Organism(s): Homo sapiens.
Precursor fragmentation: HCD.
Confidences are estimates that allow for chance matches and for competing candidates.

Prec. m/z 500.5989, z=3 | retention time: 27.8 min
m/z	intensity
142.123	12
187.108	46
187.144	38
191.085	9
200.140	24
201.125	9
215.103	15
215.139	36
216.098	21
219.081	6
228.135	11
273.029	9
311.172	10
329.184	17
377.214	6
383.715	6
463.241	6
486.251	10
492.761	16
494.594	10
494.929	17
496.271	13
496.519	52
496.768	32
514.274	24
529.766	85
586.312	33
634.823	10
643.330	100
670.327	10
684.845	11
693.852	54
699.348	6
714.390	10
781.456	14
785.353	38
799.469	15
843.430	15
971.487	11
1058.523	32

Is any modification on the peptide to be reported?
No, none to report.

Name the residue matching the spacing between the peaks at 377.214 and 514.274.
The separation is 137.060, consistent with histidine (H) at residue mass 137.059.

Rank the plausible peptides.
1. ITNISQETVHTTR | 99%

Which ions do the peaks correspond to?
a2 = 187.14; internal NI-CO = 200.14; internal IS = 201.13; b2 = 215.14; internal TN = 216.10; internal NI = 228.14; b3-H2O = 311.17; b3 = 329.18; y3 = 377.21; y8²⁺ = 486.25; prec-H2O³⁺ = 494.59; prec-NH3³⁺ = 494.93; y4 = 514.27; y9²⁺ = 529.77; y10²⁺ = 586.31; y11-NH3²⁺ = 634.82; y11²⁺ = 643.33; y12-H2O²⁺ = 684.85; y12²⁺ = 693.85; y6 = 714.39; y7 = 843.43; y8 = 971.49; y9 = 1058.52

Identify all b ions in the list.
b2 and b3.

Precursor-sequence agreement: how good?
The calculated m/z equals 500.5986; accordingly, the error equals +0.6 ppm.

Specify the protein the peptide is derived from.
Exocyst complex component 6 (EXOC6, Q8TAG9), residues 571 to 583.